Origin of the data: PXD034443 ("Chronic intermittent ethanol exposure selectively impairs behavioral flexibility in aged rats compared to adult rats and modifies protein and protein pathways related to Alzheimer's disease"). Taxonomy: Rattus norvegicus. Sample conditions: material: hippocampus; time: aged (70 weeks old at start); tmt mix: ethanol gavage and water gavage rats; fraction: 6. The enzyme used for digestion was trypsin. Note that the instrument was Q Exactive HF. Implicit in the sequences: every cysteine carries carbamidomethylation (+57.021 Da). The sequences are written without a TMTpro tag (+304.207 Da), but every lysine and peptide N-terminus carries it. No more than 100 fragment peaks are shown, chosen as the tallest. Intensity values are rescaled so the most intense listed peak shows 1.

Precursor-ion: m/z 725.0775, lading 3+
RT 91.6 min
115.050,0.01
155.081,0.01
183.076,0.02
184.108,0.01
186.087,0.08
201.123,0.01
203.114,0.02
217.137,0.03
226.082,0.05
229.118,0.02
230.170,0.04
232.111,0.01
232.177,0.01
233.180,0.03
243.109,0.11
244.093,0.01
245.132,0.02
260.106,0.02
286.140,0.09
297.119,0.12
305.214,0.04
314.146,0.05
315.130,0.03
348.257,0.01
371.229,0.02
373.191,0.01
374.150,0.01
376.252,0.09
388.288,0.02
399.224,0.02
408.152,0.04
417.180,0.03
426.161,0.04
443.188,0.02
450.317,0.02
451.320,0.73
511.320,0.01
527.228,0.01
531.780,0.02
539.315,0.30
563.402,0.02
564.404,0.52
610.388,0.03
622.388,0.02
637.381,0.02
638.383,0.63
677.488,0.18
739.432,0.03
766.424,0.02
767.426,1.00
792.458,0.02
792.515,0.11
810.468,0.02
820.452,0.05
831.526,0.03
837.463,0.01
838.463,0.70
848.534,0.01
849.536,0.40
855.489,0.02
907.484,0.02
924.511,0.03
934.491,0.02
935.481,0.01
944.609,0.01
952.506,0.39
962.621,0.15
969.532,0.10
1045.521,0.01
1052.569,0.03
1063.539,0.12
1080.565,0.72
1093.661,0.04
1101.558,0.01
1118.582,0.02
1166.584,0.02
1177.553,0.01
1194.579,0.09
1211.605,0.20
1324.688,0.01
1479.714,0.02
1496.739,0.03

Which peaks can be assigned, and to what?
451.320: y1 +K; 564.404: y2 +I; 677.488: y3 +L; 792.515: y4 +D; 849.536: y5 +G; 962.621: y6 +L; 1093.661: y7 +M; 376.252: b1 +A; 539.315: b2 +Y; 638.383: b3 +V; 767.426: b4 +E; 838.463: b5 +A; 952.506: b6 +N; 1080.565: b7 +Q; 1211.605: b8 +M; 1324.688: b9 +L; 1496.739: b11 +GD; 831.526: y5-18; 944.609: y6-18; 820.452: b5-18; 934.491: b6-18; 935.481: b6-17; 1063.539: b7-17; 1194.579: b8-17; 1479.714: b11-17; 348.257: a1; 511.320: a2; 610.388: a3; 739.432: a4; 810.468: a5; 924.511: a6; 1052.569: a7; 186.087: int. AN; 201.123: int. VE-28; 217.137: int. ML-28; 229.118: int. VE; 232.111: int. QM-28; 243.109: int. NQ; 245.132: int. ML; 260.106: int. QM; 286.140: int. LGD; 297.119: int. EAN-18; 314.146: int. ANQ; 315.130: int. EAN; 373.191: int. QML; 374.150: int. NQM; 399.224: int. LGDL; 417.180: int. MLGD; 443.188: int. EANQ; 305.214: cleaved tag

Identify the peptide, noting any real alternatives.
AYVEANQMLGDLIK
Est. probability: 99%